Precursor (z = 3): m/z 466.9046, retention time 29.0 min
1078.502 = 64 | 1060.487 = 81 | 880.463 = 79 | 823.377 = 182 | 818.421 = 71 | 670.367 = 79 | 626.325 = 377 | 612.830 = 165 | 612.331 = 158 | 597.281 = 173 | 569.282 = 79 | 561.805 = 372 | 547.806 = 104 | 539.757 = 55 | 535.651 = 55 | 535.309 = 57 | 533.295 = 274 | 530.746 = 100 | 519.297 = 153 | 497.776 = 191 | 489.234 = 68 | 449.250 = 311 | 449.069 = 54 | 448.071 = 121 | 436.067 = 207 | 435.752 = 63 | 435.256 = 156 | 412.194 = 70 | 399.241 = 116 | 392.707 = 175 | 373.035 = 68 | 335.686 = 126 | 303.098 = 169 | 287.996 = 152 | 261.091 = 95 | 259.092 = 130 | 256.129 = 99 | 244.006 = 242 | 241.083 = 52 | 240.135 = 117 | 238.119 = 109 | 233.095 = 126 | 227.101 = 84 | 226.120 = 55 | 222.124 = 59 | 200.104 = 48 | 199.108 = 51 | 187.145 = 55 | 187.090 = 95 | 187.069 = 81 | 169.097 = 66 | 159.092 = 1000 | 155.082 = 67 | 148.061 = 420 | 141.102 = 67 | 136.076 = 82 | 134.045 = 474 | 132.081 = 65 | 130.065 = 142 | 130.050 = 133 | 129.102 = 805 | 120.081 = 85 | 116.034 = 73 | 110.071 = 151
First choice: RRIEDNLPAGEE - 99%
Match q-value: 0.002
Protein's organism: Homo sapiens
Neutral mass: 1397.692 Da
Order taken from the database: R1-D5
Peak identities:
1078.502 = 64 (?) | 1060.487 = 81 (?) | 880.463 = 79 (b(7)-NH3) | 823.377 = 182 (?) | 818.421 = 71 (?) | 670.367 = 79 (b(5)) | 626.325 = 377 (b(11)++) | 612.830 = 165 (?) | 612.331 = 158 (?) | 597.281 = 173 (?) | 569.282 = 79 (?) | 561.805 = 372 (b(10)++) | 547.806 = 104 (?) | 539.757 = 55 (?) | 535.651 = 55 (?) | 535.309 = 57 (?) | 533.295 = 274 (b(9)++) | 530.746 = 100 (?) | 519.297 = 153 (?) | 497.776 = 191 (b(8)++) | 489.234 = 68 (?) | 449.250 = 311 (b(7)++) | 449.069 = 54 (?) | 448.071 = 121 (?) | 436.067 = 207 (?) | 435.752 = 63 (?) | 435.256 = 156 (?) | 412.194 = 70 (?) | 399.241 = 116 (?) | 392.707 = 175 (b(6)++) | 373.035 = 68 (?) | 335.686 = 126 (b(5)++) | 303.098 = 169 (?) | 287.996 = 152 (?) | 261.091 = 95 (?) | 259.092 = 130 (y(2)-H2O) | 256.129 = 99 (?) | 244.006 = 242 (?) | 241.083 = 52 (?) | 240.135 = 117 (?) | 238.119 = 109 (?) | 233.095 = 126 (?) | 227.101 = 84 (?) | 226.120 = 55 (internal PAG) | 222.124 = 59 (?) | 200.104 = 48 (?) | 199.108 = 51 (?) | 187.145 = 55 (?) | 187.090 = 95 (?) | 187.069 = 81 (?) | 169.097 = 66 (?) | 159.092 = 1000 (?) | 155.082 = 67 (?) | 148.061 = 420 (y(1)) | 141.102 = 67 (?) | 136.076 = 82 (?) | 134.045 = 474 (?) | 132.081 = 65 (?) | 130.065 = 142 (?) | 130.050 = 133 (y(1)-H2O) | 129.102 = 805 (?) | 120.081 = 85 (?) | 116.034 = 73 (?) | 110.071 = 151 (?)

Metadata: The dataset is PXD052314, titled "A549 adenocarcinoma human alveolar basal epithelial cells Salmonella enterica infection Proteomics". Species listed for the study: Escherichia coli and Homo sapiens. No protease step here; the peptides were measured undigested. Spectra were acquired by HCD fragmentation; the instrument was Orbitrap Exploris 480.